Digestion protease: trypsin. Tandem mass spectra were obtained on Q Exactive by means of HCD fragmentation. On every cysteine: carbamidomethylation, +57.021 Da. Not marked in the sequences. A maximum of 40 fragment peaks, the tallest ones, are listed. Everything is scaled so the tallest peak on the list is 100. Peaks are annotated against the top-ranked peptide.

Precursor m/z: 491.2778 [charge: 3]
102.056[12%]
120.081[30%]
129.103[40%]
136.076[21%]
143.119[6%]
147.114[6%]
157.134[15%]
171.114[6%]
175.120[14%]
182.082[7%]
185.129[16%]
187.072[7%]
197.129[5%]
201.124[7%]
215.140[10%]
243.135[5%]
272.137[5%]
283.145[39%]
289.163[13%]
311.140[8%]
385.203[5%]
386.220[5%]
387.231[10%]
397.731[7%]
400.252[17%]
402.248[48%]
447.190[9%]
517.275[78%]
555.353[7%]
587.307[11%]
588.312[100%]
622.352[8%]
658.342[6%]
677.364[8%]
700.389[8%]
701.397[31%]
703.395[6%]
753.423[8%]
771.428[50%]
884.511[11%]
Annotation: {"y1": 175.120, "y2": 289.163, "y3": 402.248, "y4": 517.275, "y5": 588.312, "y6": 701.397, "b2": 185.129, "b5": 555.353, "b7": 771.428, "b7 2+": 386.220, "b8": 884.511, "y2-NH3": 272.137, "b7-H2O": 753.423, "a2": 157.134, "int AD": 187.072, "int LE-CO": 215.140, "int LE": 243.135, "E immonium": 102.056}
Best hit: LAKLESELADLNR
Reliability: confident
PTMs: none
Theoretical neutral mass: 1470.8042 Da
Precursor mass error: +5.0 ppm
Bond coverage: 8 of 12
Measured neutral mass: 1470.812 Da